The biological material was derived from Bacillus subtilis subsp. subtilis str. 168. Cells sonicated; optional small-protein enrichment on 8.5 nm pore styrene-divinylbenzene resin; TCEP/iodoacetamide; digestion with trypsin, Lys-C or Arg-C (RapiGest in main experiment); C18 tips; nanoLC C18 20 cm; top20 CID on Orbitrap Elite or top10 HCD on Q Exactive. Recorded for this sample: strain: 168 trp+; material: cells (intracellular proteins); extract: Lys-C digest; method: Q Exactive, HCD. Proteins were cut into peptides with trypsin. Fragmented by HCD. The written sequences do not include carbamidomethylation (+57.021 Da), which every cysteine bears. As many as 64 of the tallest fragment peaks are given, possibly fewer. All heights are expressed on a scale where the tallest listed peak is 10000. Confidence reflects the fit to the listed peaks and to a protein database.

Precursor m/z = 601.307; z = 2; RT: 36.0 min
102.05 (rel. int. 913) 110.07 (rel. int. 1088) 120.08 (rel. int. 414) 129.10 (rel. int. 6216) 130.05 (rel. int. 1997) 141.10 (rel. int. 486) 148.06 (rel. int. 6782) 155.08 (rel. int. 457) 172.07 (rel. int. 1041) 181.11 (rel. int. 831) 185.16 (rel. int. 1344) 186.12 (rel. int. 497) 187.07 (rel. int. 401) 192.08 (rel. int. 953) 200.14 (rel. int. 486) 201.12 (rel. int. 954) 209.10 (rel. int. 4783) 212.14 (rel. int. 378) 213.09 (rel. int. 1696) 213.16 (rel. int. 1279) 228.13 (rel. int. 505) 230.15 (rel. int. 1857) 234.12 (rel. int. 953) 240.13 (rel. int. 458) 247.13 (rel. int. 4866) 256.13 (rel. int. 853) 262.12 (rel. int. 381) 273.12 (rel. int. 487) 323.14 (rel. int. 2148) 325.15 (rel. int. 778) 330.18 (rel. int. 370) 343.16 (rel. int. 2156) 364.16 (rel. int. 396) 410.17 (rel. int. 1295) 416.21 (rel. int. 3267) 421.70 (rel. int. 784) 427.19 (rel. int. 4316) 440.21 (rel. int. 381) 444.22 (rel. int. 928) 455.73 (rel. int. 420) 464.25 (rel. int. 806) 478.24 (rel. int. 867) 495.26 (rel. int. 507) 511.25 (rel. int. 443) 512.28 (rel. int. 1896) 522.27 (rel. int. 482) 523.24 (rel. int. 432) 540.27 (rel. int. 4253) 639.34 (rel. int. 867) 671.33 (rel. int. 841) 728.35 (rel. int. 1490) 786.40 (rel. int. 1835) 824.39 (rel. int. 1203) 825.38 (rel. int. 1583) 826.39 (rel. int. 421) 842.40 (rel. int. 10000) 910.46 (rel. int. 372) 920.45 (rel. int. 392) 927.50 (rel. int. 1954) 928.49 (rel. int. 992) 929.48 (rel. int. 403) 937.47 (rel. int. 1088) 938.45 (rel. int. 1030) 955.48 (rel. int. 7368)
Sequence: TKGEPGTGNIVE
ID confidence: confident, 99%
Competing matches: none in contention
Modifications: none | Chemical formula: C50H84N14O20 | Monoisotopic mass: 1200.5986 Da | Bond coverage: 7 of 11 | From protein: Pyridoxal 5'-phosphate synthase subunit PdxS (pdxS, P37527) | Protein's organism: Bacillus subtilis | Precursor neutral mass: 1200.599 Da | Termini: one end was not made by the enzyme | Residues whose order the peaks leave open: T1-K2, G3-E4, P5-T7
Peaks accounted for:
148.06,y1
247.13,y2
786.40,y8
230.15,b2
416.21,b4
671.33,b7
728.35,b8
842.40,b9
421.70,b9(2+)
955.48,b10
478.24,b10(2+)
130.05,y1-H2O
212.14,b2-H2O
495.26,b5-H2O
824.39,b9-H2O
825.38,b9-NH3
937.47,b10-H2O
938.45,b10-NH3
155.08,PG internal
172.07,GN internal
185.16,IV-CO internal
186.12,KG internal
187.07,GE internal
200.14,NI-CO internal
213.16,IV internal
228.13,NI internal
256.13,PGT internal
273.12,TGN internal
427.19,PGTGN internal
540.27,PGTGNI internal
102.05,immonium E